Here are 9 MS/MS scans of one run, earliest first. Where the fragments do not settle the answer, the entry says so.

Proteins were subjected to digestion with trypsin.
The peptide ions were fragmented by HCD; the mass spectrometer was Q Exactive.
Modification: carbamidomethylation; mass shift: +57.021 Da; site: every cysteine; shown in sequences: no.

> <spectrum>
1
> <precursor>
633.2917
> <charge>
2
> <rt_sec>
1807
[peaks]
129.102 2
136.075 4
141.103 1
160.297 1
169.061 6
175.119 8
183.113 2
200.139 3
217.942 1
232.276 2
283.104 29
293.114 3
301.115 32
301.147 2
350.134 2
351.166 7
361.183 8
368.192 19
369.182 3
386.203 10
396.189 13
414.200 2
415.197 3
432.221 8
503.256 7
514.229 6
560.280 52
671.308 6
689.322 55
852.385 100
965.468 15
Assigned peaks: y1+ 175.119 | y3+ 361.183 | y4+ 432.221 | y5+ 503.256 | y6+ 560.280 | y7+ 689.322 | y8+ 852.385 | y9+ 965.468 | b3+ 301.115 | b4+ 414.200 | y4-NH3+ 415.197 | y7-H2O+ 671.308 | b2-H2O+ 169.061 | b3-H2O+ 283.104 | b4-H2O+ 396.189 | a4+ 386.203 | internal YE 293.114 | internal YEG 350.134 | imm Y 136.075
Proposed peptide: EGNIYEGAAGER
Assignment confidence: secure, 99%
Matched intensity: 88%

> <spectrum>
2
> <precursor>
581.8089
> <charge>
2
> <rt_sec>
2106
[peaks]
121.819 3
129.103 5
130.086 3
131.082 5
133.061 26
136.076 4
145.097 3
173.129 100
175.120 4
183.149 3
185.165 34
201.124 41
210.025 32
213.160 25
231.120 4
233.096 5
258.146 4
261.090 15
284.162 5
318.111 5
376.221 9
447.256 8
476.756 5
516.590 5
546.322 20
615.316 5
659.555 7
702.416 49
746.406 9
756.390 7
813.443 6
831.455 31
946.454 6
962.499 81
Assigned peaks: y3+ 376.221 | y4+ 447.256 | y5+ 546.322 | y7+ 702.416 | y8+ 831.455 | y9+ 962.499 | b2+ 201.124 | y1-H2O+ 129.103 | y1-NH3+ 130.086 | y2-NH3+ 258.146 | y8-H2O+ 813.443 | a2+ 173.129 | internal ME-CO 233.096 | internal ME 261.090 | internal MEG 318.111
Proposed peptide: TVMEGVVATQK
Assignment confidence: secure, 99%
Matched intensity: 67%

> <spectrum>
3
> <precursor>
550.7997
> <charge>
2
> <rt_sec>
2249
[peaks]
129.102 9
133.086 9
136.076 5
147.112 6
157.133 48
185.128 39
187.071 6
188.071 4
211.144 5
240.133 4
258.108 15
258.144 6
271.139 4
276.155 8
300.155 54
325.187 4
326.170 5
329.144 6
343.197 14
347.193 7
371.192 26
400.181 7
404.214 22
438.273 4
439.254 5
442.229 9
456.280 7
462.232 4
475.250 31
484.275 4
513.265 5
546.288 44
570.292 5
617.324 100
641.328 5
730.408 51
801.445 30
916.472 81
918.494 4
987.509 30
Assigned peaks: y1+ 147.112 | y2+ 276.155 | y3+ 347.193 | y4+ 404.214 | y5+ 475.250 | y6+ 546.288 | y7+ 617.324 | y8+ 730.408 | y9+ 801.445 | y10+ 916.472 | y11+ 987.509 | b2+ 185.128 | b3+ 300.155 | b4+ 371.192 | b5+ 484.275 | y1-H2O+ 129.102 | y2-H2O+ 258.144 | a2+ 157.133 | a4+ 343.197 | a5+ 456.280 | internal AD 187.071 | internal ADA 258.108 | internal AAAG 271.139 | internal AGAE 329.144
Proposed peptide: LADALAAAGAEK
Assignment confidence: secure, 99%
Matched intensity: 89%

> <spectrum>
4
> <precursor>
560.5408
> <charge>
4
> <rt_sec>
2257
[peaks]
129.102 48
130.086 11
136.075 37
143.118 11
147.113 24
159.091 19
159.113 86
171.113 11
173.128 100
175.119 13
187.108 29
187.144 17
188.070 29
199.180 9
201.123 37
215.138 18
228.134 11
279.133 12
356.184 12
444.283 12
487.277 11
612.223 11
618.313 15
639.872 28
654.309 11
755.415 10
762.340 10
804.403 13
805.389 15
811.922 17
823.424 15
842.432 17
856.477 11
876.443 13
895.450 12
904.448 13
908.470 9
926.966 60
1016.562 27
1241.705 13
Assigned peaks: y1+ 147.113 | y10+ 1016.562 | y12+ 1241.705 | y15++ 811.922 | y16++ 876.443 | y17++ 926.966 | y17+++ 618.313 | b2+ 187.108 | y1-H2O+ 129.102 | y1-NH3+ 130.086 | y2-NH3+ 201.123 | a2+ 159.113 | internal TL-CO 187.144 | internal TL 215.138
Proposed peptide: SVTVTEDEHPKPGTTVETLAK
Assignment confidence: probable, 90%
Matched intensity: 47%

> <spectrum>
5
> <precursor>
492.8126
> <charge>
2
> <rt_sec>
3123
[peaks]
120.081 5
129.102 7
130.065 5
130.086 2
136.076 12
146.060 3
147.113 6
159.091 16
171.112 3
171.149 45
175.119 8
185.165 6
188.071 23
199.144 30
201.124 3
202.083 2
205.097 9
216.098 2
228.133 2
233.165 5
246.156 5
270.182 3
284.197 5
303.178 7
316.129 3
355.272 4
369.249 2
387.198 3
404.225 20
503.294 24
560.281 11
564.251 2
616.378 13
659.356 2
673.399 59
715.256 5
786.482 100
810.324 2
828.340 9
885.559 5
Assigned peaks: y1+ 175.119 | y2+ 246.156 | y3+ 303.178 | y4+ 404.225 | y5+ 503.294 | y6+ 616.378 | y7+ 673.399 | y8+ 786.482 | y9+ 885.559 | b2+ 199.144 | b4+ 369.249 | y4-NH3+ 387.198 | a2+ 171.149 | internal LG 171.112 | internal VT 201.124 | internal VLG 270.182 | internal LGL 284.197
Proposed peptide: VVLGLVTGAR
Assignment confidence: secure, 99%
Matched intensity: 70%

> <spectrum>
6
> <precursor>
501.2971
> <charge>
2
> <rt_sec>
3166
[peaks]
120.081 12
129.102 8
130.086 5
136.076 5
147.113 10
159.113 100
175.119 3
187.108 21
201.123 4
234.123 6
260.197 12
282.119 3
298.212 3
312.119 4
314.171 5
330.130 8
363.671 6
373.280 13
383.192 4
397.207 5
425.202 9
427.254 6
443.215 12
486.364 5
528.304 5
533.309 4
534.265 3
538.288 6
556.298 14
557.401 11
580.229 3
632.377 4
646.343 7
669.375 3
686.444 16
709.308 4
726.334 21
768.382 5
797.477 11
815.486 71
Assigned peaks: y1+ 147.113 | y2+ 260.197 | y3+ 373.280 | y4+ 486.364 | y5+ 557.401 | y6+ 686.444 | y7+ 815.486 | b2+ 187.108 | y1-H2O+ 129.102 | y1-NH3+ 130.086 | y7-H2O+ 797.477 | a2+ 159.113 | internal ALL 298.212 | internal EEA-H2O 312.119 | internal EAL 314.171 | internal EEA 330.130 | internal EALL 427.254 | internal EEAL 443.215
Proposed peptide: SVEEALLIK
Assignment confidence: secure, 99%
Matched intensity: 70%

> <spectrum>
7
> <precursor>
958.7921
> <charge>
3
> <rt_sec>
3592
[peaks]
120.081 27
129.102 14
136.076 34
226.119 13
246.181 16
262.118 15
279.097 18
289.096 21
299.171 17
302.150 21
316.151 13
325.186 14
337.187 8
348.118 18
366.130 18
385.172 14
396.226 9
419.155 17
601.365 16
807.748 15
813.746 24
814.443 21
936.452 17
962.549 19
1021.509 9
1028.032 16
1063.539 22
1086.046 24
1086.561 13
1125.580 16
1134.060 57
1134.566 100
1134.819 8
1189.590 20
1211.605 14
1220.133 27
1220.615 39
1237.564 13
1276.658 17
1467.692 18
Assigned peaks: y2+ 246.181 | y13+ 1467.692 | y17++ 936.452 | y19++ 1021.509 | y21++ 1134.060 | b11+ 1237.564 | y1-H2O+ 129.102 | b3-H2O+ 302.150 | internal QVA 299.171 | internal PQV 325.186 | internal PQVA 396.226 | imm F 120.081 | imm Y 136.076 | y21++ isotope 1134.566
Proposed peptide: ATFCQPQVASFGLTEEQAKAEGYDVK
Assignment confidence: uncertain, 60%

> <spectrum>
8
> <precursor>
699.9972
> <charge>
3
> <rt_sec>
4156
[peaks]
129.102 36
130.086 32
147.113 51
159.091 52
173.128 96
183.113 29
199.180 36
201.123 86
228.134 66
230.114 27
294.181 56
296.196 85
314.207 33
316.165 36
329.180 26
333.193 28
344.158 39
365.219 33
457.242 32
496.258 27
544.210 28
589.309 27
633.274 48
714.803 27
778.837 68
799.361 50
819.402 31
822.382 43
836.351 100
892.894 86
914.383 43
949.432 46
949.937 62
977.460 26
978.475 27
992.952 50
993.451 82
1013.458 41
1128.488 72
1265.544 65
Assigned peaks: y1+ 147.113 | y2+ 294.181 | y3+ 365.219 | y3++ 183.113 | y4+ 496.258 | y7+ 799.361 | y8+ 914.383 | y9+ 1013.458 | y10+ 1128.488 | y11+ 1265.544 | y11++ 633.274 | y12++ 714.803 | y14++ 778.837 | y15++ 836.351 | y16++ 892.894 | y17++ 949.432 | y18++ 992.952 | b2+ 201.123 | b3+ 314.207 | y1-H2O+ 129.102 | y1-NH3+ 130.086 | b3-H2O+ 296.196 | a2+ 173.128 | y17++ isotope 949.937 | y18++ isotope 993.451
Proposed peptide: LSLLDGAYHDVDSSEMAFK
Assignment confidence: secure, 99%
Matched intensity: 73%

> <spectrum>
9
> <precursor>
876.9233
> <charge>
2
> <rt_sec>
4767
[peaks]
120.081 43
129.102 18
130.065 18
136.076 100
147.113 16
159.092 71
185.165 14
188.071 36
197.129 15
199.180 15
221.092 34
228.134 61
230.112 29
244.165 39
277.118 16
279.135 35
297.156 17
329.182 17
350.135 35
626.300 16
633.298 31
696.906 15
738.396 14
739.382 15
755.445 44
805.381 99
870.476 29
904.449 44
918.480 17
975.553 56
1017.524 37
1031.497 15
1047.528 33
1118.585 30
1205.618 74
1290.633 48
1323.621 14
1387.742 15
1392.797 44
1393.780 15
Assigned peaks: y1+ 147.113 | y2+ 244.165 | y8+ 918.480 | y9+ 1047.528 | y11+ 1290.633 | b2+ 221.092 | b3+ 350.135 | y1-H2O+ 129.102 | imm F 120.081 | imm Y 136.076 | imm W 159.092
Proposed peptide: YGELGWENGWLGFPK
Assignment confidence: secure, 99%
Matched intensity: 34%